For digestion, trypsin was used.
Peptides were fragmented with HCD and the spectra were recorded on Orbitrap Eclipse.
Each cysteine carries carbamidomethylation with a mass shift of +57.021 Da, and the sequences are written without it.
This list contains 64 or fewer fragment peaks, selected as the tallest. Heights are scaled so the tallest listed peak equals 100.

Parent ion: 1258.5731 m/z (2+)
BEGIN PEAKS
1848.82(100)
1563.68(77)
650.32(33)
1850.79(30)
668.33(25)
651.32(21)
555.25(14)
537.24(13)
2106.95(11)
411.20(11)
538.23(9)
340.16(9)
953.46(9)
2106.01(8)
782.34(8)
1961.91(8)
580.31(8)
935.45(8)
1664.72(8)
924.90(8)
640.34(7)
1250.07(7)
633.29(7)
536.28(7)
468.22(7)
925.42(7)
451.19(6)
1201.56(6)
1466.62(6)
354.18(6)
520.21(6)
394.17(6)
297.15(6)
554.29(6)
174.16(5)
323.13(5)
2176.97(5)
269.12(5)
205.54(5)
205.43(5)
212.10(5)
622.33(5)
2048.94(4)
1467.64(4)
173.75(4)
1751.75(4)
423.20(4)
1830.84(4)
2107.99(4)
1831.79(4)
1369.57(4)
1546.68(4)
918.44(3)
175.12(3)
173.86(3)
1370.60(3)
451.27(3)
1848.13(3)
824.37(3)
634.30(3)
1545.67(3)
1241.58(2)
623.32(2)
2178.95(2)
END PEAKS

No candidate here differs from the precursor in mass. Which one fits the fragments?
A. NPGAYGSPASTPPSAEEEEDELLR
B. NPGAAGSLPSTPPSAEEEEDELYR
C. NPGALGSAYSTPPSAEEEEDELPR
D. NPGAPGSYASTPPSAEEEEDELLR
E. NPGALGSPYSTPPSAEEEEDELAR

B. Ion matches (b and y): 7 for A, 25 for B, 10 for C, 6 for D and 6 for E.

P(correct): 0.99
Assignments:
mz,ion
175.12,y1
451.27,y3
580.31,y4
824.37,y6
1369.57,y11
1466.62,y12
1563.68,y13
782.34,y13^2
1664.72,y14
1751.75,y15
1848.82,y16
924.90,y16^2
1961.91,y17
2048.94,y18
2176.97,y20
1201.56,y23^2
212.10,b2
269.12,b3
340.16,b4
411.20,b5
468.22,b6
555.25,b7
668.33,b8
953.46,b11
2178.95,b22
1545.67,y13-H2O
1831.79,y16-NH3
323.13,b4-NH3
394.17,b5-NH3
451.19,b6-NH3
537.24,b7-H2O
538.23,b7-NH3
650.32,b8-H2O
651.32,b8-NH3
935.45,b11-H2O
1546.68,b17-NH3
640.34,a8
1250.07,parent-NH3^2
297.15,internal PGAA
354.18,internal PGAAG